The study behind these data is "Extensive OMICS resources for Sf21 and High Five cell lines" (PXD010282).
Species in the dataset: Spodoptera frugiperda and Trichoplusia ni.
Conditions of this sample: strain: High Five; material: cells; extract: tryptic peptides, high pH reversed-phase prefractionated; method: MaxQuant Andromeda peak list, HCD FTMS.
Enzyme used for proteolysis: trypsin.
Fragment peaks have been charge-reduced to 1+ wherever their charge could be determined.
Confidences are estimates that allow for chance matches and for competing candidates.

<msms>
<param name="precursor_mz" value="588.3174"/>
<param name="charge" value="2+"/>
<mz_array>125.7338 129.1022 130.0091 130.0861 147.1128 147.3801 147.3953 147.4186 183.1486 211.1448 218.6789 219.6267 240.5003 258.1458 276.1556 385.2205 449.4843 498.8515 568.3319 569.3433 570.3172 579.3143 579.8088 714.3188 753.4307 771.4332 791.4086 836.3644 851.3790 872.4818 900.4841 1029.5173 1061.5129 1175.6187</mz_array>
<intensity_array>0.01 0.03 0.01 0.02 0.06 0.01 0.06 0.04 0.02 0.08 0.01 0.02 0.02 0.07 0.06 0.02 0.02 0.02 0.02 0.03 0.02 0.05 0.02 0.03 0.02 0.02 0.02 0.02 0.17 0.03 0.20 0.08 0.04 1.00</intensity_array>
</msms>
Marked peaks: 147.11 = y1 +K | 276.16 = y2 +E | 791.41 = y7 | 385.22 = b3 +RLD | 569.34 = b5 +AL | 771.43 = b7 +TT | 900.48 = b8 +E | 1029.52 = b9 +E | 129.10 = y1-H2O | 130.09 = y1-NH3 | 258.15 = y2-H2O | 753.43 = b7-H2O | 872.48 = a8 | 579.31 = precursor-H2O²⁺ | 579.81 = precursor-NH3²⁺
Putative peptide: RLDALTTEEK
How sure: confident
Modified residues: none
Chemical formula: C49H86N14O19
Monoisotopic mass: 1174.6194 Da
Error: +0.7 ppm
Intensity explained: 31%
Backbone bonds with an ion: 5 of 9
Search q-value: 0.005
Residues whose order the peaks leave open: R1-D3, A4-L5